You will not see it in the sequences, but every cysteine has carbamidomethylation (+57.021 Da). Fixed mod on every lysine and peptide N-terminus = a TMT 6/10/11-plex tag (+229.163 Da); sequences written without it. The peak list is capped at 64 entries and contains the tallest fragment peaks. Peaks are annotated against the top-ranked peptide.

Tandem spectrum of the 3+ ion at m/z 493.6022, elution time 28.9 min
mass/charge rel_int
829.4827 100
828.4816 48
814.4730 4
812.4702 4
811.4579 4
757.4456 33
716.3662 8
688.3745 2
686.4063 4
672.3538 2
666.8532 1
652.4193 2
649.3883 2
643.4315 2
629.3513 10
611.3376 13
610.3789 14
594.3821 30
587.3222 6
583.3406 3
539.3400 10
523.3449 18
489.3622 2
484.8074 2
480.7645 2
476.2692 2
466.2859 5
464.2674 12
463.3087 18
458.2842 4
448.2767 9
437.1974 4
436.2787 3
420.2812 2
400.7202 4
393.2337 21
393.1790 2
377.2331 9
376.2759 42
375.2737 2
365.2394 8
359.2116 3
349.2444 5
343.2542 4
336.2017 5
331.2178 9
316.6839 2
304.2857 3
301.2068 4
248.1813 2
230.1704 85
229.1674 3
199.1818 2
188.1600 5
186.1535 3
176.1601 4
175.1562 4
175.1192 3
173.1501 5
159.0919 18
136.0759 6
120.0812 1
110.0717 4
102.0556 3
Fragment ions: {"intact tag": 230.1704, "y1": 376.2759, "immonium W": 159.0919, "y2": 463.3087, "a1": 331.2178, "b4": 716.3662, "b3": 587.3222, "b2": 458.2842, "b1": 359.2116, "immonium E": 102.0556, "y3": 649.3883, "a4": 688.3745, "y3-NH3++": 316.6839}
Best match: EVEENWSK
P(correct): 0.99
Molecular formula: C60[13C]8H105N13[15N]2O21
Calculated monoisotopic mass: 1477.7819 Da
Error: +2.0 ppm
Matched intensity: 31%
Stretches of unproven order: none

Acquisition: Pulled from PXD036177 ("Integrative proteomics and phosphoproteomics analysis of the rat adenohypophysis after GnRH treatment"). The analysed material came from Rattus norvegicus. The sample: material: adenohypophysis; multiplexed conditions: negative control and GnRH (gonadorelin) treated. Digestion enzyme: trypsin. Mass spectrometer Q Exactive HF, fragmentation HCD.